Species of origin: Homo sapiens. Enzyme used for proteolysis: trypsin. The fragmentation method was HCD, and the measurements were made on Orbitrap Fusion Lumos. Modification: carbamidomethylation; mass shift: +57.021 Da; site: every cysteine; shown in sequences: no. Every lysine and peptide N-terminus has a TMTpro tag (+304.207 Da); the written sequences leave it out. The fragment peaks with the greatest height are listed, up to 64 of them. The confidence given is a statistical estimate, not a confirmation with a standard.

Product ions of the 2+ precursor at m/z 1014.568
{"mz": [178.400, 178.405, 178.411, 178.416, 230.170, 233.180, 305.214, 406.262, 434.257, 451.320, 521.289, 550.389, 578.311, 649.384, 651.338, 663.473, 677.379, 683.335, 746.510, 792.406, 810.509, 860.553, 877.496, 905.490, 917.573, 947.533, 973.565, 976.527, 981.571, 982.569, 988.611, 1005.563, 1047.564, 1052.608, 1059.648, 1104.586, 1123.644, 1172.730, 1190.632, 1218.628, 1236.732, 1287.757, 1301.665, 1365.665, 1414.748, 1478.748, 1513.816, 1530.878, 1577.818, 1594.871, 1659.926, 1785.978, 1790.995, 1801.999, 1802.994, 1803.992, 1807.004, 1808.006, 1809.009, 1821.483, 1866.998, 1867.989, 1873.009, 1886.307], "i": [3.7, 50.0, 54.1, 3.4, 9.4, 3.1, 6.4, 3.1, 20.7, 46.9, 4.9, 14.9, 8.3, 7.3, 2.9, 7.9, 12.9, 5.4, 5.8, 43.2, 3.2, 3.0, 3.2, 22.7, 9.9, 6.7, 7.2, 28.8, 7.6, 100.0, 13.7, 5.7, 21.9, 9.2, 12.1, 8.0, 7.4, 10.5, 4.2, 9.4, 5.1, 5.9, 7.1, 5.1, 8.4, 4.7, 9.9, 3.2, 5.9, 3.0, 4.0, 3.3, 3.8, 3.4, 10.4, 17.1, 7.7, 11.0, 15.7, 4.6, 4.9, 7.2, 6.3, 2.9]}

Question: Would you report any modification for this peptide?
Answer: Yes. Present: oxidation on M11.

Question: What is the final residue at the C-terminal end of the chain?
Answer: Lysine (K).

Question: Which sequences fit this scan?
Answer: ESGVDIAAGNM[Oxidation]LVK
Certainty: 99%

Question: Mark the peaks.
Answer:
- cleaved tag, 305.214
- a1, 406.262
- b1, 434.257
- y1, 451.320
- b2, 521.289
- y2, 550.389
- b3, 578.311
- a4, 649.384
- y3, 663.473
- b4, 677.379
- y4-CH4SO, 746.510
- b5, 792.406
- y4, 810.509
- y5-CH4SO, 860.553
- a6, 877.496
- b6, 905.490
- y6-CH4SO, 917.573
- b7, 976.527
- y6, 981.571
- parent-CH4SO++, 982.569
- y7-CH4SO, 988.611
- parent-H2O++, 1005.563
- b8, 1047.564
- y7, 1052.608
- y8-CH4SO, 1059.648
- b9, 1104.586
- y8, 1123.644
- y9-CH4SO, 1172.730
- a10, 1190.632
- b10, 1218.628
- y9, 1236.732
- y10-CH4SO, 1287.757
- b11-CH4SO, 1301.665
- b11, 1365.665
- b12-CH4SO, 1414.748
- b12, 1478.748
- b13-CH4SO, 1513.816
- y13-CH4SO, 1530.878
- b13, 1577.818
- y13, 1594.871